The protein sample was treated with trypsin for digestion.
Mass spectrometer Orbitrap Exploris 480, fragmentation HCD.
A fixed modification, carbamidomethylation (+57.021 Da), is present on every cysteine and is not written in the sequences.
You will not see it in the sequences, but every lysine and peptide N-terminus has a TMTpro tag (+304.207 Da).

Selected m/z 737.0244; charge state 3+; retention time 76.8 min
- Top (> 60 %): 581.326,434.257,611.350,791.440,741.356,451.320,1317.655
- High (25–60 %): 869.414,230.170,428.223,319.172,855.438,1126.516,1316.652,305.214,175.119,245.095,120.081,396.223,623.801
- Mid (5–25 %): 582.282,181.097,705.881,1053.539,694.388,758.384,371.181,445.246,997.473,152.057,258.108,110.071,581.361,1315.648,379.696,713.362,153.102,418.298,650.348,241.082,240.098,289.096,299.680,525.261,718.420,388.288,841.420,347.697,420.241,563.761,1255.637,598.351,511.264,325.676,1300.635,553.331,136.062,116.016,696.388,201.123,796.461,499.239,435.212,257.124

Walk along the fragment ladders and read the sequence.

The precursor m/z of 737.0244 at charge 3+ translates to a neutral mass of 2208.051 Da.

y series, read from the C-terminus, starting from water plus a proton (19.018):
y1 451.320: +432.302 = K(+304.21)
y2 611.350: +160.030 = C(+57.02)
y3 758.384: +147.034 = M(+15.99)
y4 855.438: +97.054 = P
The gap from the last y ion to the whole peptide (MH+) is 1353.62, which corresponds to an unassigned stretch

b ladder from the N-terminus, baseline proton = 1.007:
b1 434.257: +433.250 = E with the terminal +304.21
b2 581.326: +147.069 = F
b3 741.356: +160.030 = C(+57.02)
b4 869.414: +128.058 = Q
b5 997.473: +128.059 = Q
b6 1126.516: +129.043 = E

b 1126.516 plus y 855.438 differs from the neutral mass plus two protons by 228.11 = perhaps D + L/I, or E + V, or M + P (order unknown)

So far the sequence reads EFCQQE[228.11]PM[Oxidation]CK, with masses in place of the unread parts.

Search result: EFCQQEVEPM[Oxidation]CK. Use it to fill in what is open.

- VE: calculated 228.111, observed 228.11
Its calculated mass is 2208.051 Da, and the precursor gives 2208.051.

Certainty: secure
Assignments:
mz,ion
120.081,Imm-F
240.098,internal QE-H2O
245.095,internal PM[Oxidation]
257.124,internal QQ
258.108,internal QE
289.096,internal CQ
305.214,intact tag
347.697,y3-CH4SO^2+
371.181,y3-NH3^2+
379.696,y3^2+
396.223,y4-CH4SO^2+
428.223,y4^2+
434.257,b1
451.320,y1
553.331,a2
581.326,b2
611.350,y2
694.388,y3-CH4SO
713.362,a3
741.356,b3
758.384,y3
791.440,y4-CH4SO
841.420,a4
855.438,y4
869.414,b4
997.473,b5
1126.516,b6